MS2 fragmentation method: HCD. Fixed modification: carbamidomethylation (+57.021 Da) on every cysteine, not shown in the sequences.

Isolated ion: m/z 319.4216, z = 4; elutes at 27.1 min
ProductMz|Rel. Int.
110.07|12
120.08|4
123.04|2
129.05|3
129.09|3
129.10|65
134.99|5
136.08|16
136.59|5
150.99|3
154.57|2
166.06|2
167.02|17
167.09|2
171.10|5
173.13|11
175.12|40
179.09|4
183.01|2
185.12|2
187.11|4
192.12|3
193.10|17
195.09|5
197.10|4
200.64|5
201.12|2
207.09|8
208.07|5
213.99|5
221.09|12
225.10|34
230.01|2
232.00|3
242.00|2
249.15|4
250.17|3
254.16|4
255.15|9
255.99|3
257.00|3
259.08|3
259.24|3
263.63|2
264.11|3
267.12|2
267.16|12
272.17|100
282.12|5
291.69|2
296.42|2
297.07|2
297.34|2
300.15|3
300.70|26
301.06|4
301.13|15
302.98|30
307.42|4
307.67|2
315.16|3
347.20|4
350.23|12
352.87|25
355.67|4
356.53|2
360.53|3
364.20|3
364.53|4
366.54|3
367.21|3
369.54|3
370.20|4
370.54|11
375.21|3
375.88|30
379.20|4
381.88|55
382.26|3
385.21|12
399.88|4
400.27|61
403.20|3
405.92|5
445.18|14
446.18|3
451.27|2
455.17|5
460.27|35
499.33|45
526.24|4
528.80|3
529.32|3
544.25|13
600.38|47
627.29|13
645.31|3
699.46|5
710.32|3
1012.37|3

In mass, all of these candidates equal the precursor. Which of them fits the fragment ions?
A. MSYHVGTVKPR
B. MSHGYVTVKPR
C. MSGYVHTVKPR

B (MSHGYVTVKPR). Tally of matched b and y ions: 12 for A, 15 for B and 12 for C.

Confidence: 99%
Identified fragments: [(110.07, "immonium H"), (136.08, "immonium Y"), (136.59, "y2++"), (167.09, "int. HG-CO"), (173.13, "int. VT-CO"), (175.12, "y1"), (192.12, "y3-NH3++"), (193.10, "int. GY-CO"), (195.09, "int. HG"), (197.10, "int. SH-CO"), (200.64, "y3++"), (201.12, "int. VT"), (207.09, "int. SH-H2O"), (221.09, "int. GY"), (225.10, "int. SH"), (250.17, "y4++"), (254.16, "y2-H2O"), (255.15, "y2-NH3"), (264.11, "int. SHG-H2O"), (272.17, "y2"), (282.12, "int. SHG"), (291.69, "y5-H2O++"), (300.70, "y5++"), (315.16, "p-NH3++++"), (350.23, "y6++"), (352.87, "y9+++"), (381.88, "y10+++"), (382.26, "y3-H2O"), (400.27, "y3"), (445.18, "int. SHGY"), (451.27, "y8-H2O++"), (460.27, "y8++"), (499.33, "y4"), (528.80, "y9++"), (600.38, "y5"), (699.46, "y6")]